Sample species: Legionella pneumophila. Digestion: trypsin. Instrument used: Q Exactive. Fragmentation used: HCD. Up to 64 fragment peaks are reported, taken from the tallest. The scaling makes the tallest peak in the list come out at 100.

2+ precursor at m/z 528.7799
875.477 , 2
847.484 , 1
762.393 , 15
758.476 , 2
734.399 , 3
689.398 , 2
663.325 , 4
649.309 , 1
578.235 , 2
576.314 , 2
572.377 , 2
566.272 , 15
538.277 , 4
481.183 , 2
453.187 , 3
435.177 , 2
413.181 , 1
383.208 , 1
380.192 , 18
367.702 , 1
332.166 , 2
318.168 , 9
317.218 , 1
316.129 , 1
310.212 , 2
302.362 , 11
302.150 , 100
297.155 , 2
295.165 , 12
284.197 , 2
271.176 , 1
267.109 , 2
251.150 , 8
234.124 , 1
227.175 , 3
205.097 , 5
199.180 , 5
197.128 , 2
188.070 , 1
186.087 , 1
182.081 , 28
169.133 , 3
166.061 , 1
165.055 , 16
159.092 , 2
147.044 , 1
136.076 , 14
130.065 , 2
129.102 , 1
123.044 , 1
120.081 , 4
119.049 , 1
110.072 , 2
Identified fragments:
mz,ion
110.072,H immonium
136.076,Y immonium
159.092,W immonium
182.081,y1
251.150,b2
295.165,y2
310.212,internal PVL
332.166,b5^2
380.192,b3
383.208,internal WPV
413.181,internal EWP
435.177,internal HEW-H2O
453.187,internal HEW
538.277,a4
566.272,b4
663.325,b5
734.399,a6
762.393,b6
847.484,a7
875.477,b7
Peptide: IHEWPVLY
Certainty: 99%
Close rivals: none
Molecular formula: C53H73N11O12
Mass error: +1.2 ppm
Intensity explained: 42%
From protein: LPS-assembly protein LptD (lptD, Q5ZYR4)
Position in protein: 236-243